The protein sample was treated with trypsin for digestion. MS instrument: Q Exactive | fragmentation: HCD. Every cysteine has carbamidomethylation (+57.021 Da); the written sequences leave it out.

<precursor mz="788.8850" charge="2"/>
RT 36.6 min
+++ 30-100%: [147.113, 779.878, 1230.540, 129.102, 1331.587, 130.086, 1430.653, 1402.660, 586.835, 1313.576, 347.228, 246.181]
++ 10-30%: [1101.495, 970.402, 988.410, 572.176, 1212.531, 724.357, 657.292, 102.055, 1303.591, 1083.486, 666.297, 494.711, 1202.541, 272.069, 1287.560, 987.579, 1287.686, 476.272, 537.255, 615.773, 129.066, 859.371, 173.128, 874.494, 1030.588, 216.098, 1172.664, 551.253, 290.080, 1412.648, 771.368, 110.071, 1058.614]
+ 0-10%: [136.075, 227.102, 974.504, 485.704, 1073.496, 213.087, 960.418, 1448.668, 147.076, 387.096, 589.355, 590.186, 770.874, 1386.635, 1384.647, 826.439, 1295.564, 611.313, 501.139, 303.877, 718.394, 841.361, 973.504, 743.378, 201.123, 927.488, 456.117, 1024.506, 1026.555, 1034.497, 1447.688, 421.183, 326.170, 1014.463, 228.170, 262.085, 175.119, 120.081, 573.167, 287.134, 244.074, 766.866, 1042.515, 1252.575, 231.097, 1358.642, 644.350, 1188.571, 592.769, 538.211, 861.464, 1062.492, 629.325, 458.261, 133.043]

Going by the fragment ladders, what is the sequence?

The precursor ion (m/z 788.8850, charge 2+) has a neutral mass of 1575.755 Da.

y ions in order from the C-terminus, measured from water plus a proton (19.018):
y1 147.113: +128.095 = K
y2 246.181: +99.068 = V
y3 347.228: +101.047 = T
y4 476.272: +129.044 = E
y5 589.355: +113.083 = L/I
y6 718.394: +129.039 = E
y7 874.494: +156.100 = R
y8 987.579: +113.085 = L/I
y9 1058.614: +71.035 = A
y10 1172.664: +114.050 = N
y11 1287.686: +115.022 = D
Last y -> MH+ (whole peptide): 289.08 = a gap (could be C(+57.02) + E, in either order)

Beginning at a proton (1.007), read the b ions from the N-terminus:
b2 290.080: +289.073 = a gap (could be C(+57.02) + E, in either order)
b ion 590.186: +300.106 = a gap (could be H + Y, or N + W, in either order)
b ion 859.371: +269.185 = a gap (could be L/I + R, in either order)
b ion 988.410: +129.039 = E
b ion 1101.495: +113.085 = L/I
b ion 1230.540: +129.045 = E
b ion 1331.587: +101.047 = T
b ion 1430.653: +99.066 = V
Last b ion to whole peptide (MH+, less water): 128.10 = K

Result: [289.073]DNALRELETVK, incomplete where a mass is shown. I and L are not distinguished.

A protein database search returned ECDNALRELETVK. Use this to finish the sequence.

289.073 = EC[Carbamidomethyl] (calculated 289.073)
Its calculated mass is 1575.756 Da, and the precursor gives 1575.755.

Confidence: 0.99
Labelled peaks:
y1	147.113
y2	246.181
y3	347.228
y4	476.272
y5	589.355
y6	718.394
y7	874.494
y8	987.579
y9	1058.614
y10	1172.664
y10²⁺	586.835
y11	1287.686
y11²⁺	644.350
y12²⁺	724.357
b2	290.080
b5	590.186
b7	859.371
b8	988.410
b8²⁺	494.711
b9	1101.495
b9²⁺	551.253
b10	1230.540
b10²⁺	615.773
b11	1331.587
b11²⁺	666.297
b12	1430.653
y1-H2O	129.102
y1-NH3	130.086
y2-H2O	228.170
y4-H2O	458.261
b2-H2O	272.069
b3-H2O	387.096
b4-H2O	501.139
b5-H2O	572.176
b7-H2O	841.361
b7-H2O²⁺	421.183
b8-H2O	970.402
b8-H2O²⁺	485.704
b9-H2O	1083.486
b10-H2O	1212.531
b11-H2O	1313.576
b11-H2O²⁺	657.292
b12-H2O	1412.648
a1	102.055
a2	262.085
a8	960.418
a9	1073.496
a10	1202.541
a11	1303.591
a12	1402.660
precursor-H2O²⁺	779.878
int TV-CO	173.128
int TV	201.123
int ET-H2O	213.087
int ET	231.097
C(cam) immonium	133.043